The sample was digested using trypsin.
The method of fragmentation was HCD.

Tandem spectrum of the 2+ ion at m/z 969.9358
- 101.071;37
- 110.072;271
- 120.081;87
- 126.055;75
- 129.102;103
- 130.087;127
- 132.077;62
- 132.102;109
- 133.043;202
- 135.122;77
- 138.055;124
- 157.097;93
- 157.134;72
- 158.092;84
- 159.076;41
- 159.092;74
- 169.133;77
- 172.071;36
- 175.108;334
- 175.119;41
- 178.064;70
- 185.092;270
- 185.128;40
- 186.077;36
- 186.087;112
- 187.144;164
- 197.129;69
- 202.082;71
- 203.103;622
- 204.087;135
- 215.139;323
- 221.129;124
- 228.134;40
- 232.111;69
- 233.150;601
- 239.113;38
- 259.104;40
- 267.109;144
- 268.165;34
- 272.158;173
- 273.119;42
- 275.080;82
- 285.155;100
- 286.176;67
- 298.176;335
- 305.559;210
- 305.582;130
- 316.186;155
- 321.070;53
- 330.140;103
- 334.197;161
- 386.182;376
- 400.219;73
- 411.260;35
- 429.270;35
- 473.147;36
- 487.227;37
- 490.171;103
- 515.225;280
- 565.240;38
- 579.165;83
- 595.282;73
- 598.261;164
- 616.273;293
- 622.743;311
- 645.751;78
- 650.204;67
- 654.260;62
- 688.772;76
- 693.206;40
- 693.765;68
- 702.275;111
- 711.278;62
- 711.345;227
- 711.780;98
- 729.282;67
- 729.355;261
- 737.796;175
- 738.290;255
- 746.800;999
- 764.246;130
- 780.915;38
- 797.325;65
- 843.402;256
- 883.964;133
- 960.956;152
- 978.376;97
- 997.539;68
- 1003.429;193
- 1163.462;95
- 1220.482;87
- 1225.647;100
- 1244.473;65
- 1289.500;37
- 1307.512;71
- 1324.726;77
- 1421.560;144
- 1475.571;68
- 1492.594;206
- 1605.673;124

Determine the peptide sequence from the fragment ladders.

Charge 2+ and m/z 969.9358 put the neutral mass of the precursor at 1937.857 Da.

We read the y series from the C-terminus, starting from water plus a proton (19.018):
y1 132.102: +113.084 = L/I
y2 233.150: +101.048 = T
y3 334.197: +101.047 = T
Subtracting the last y ion from MH+: 1604.67 = a gap of unknown composition

b-ion series, N-terminus onward, starting at 1.007 (a proton):
b 386.182: +385.175 = a gap of unknown composition
b 515.225: +129.043 = E
b 616.273: +101.048 = T
b 729.355: +113.082 = L/I
b 843.402: +114.047 = N
b 1003.429: +160.027 = C(+57.02)
b 1163.462: +160.033 = C(+57.02)
b 1220.482: +57.020 = G
b 1307.512: +87.030 = S
b 1421.560: +114.048 = N
b 1492.594: +71.034 = A
b 1605.673: +113.079 = L/I
Beyond the last b ion, up to the whole peptide (MH+, less water): 315.18 = a gap of unknown composition

So far the sequence reads [385.175 Da]ETLNC(cam)C(cam)GSNALTTL, with masses in place of the unread parts. I and L are not distinguished.

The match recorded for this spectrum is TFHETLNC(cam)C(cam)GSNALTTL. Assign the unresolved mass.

- TFH: calculated 385.175, observed 385.175
Total: 1937.861 Da calculated, 1937.857 Da from the precursor.

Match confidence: 99%
Annotation:
110.072,imm(H)
120.081,imm(F)
132.102,y1
133.043,imm(C(cam))
157.134,internal AL-CO
158.092,internal NA-CO
175.108,internal TT-CO
185.092,internal TT-H2O
185.128,internal AL
186.087,internal NA
202.082,internal SN
203.103,internal TT
215.139,y2-H2O
221.129,a2
228.134,internal LN
233.150,y2
239.113,internal HE-CO
259.104,internal GSN
267.109,internal HE
268.165,internal ALT-H2O
273.119,internal SNA
275.080,internal NC(cam)
286.176,internal ALT
316.186,y3-H2O
321.070,internal C(cam)C(cam)
330.140,internal GSNA
334.197,y3
386.182,b3
400.219,internal NALT
429.270,y4-H2O
487.227,a4
515.225,b4
598.261,b5-H2O
616.273,b5
645.751,b11-NH3^2
654.260,b11^2
702.275,b12-H2O^2
711.278,b12^2
711.345,b6-H2O
711.780,b12^2+i
729.355,b6
737.796,b13-H2O^2
738.290,b13-NH3^2
746.800,b13^2
843.402,b7
1003.429,b8
1163.462,b9
1220.482,b10
1289.500,b11-H2O
1307.512,b11
1421.560,b12
1475.571,b13-NH3
1492.594,b13
1605.673,b14